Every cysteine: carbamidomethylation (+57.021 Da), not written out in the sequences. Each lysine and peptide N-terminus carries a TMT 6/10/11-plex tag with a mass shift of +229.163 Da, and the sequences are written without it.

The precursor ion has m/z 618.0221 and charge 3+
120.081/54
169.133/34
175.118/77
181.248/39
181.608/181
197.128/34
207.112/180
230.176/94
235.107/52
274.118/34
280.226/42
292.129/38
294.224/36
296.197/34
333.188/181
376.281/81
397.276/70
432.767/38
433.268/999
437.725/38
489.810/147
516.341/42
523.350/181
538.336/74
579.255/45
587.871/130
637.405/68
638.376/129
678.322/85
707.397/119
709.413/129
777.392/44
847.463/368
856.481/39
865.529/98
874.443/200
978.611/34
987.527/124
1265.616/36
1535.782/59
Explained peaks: 175.12 y1+ +R | 333.19 y3+ +SA | 579.26 y5+ +MD | 678.32 y6+ +V | 777.39 y7+ +V | 874.44 y8+ +P | 437.73 y8++ | 987.53 y9+ +I | 1265.62 y11+ +YD | 294.22 b1++ +K | 865.53 b3+ +YD | 433.27 b3++ | 978.61 b4+ +I | 489.81 b4++ | 538.34 b5++ +P | 587.87 b6++ +V | 637.41 b7++ +V | 169.13 int. PV-CO | 197.13 int. PV | 296.20 int. PVV
Assignment: KYDIPVVMDSAR
Estimated confidence: very strong, 99%
Elemental formula: C77[13C]8H140N18[15N]2O23S
Monoisotopic mass: 1851.0330 Da
Precursor error: +6.2 ppm
Bond coverage: 8 of 11
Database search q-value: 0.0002
Taxon: Escherichia coli
Neutral mass: 1851.044 Da

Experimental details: Source organism: Escherichia coli. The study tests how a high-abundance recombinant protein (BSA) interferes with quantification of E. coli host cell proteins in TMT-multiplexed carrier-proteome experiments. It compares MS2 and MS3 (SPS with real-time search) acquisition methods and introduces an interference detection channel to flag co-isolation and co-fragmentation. DH5-alpha E. coli grown in LB, lysed, trypsin-digested, TMT-labelled and multiplexed with varying carrier proteome and BSA; analysed on Orbitrap Fusion by data-dependent MS2 or SPS-MS3 with real-time search. Conditions of this sample: strain: DH5-alpha; material: cell lysate digest; medium: LB broth. Proteins were proteolysed with trypsin. Fragmentation by HCD; spectra measured on Orbitrap Fusion.